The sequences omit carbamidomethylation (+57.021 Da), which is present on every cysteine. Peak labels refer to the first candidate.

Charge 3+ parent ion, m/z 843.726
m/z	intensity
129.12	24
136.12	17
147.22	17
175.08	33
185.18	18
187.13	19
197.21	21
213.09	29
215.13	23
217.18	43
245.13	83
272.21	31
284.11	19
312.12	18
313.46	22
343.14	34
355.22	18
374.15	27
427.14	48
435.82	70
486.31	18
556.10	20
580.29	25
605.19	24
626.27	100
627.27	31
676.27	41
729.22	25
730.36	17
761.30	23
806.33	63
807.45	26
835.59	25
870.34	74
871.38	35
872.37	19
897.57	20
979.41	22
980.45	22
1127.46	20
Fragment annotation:
ion	m/z
y1	175.08
y2	272.21
y3	343.14
y6	626.27
y8	870.34
y8++	435.82
y9++	486.31
y18++	979.41
b2	215.13
b4++	213.09
a2	187.13
y6 M+1	627.27
y8 M+1	871.38
Interpretation: LTIPFECAAPDVDETPM(+15.99)PGEAPR
Assignment confidence: good, 90%
Theoretical neutral mass: 2528.1563 Da; Share of listed intensity explained: 41%; Bond coverage: 9 of 22

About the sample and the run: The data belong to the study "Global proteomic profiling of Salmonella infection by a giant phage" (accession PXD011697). In terms of species, the sample is from Salmonella phage SPN3US. Sample conditions: material: cells; medium: M9CA medium with glucose. Protein cleavage by trypsin. Measured on Orbitrap Fusion Lumos. Expect fragment mass errors of up to 0.5 m/z.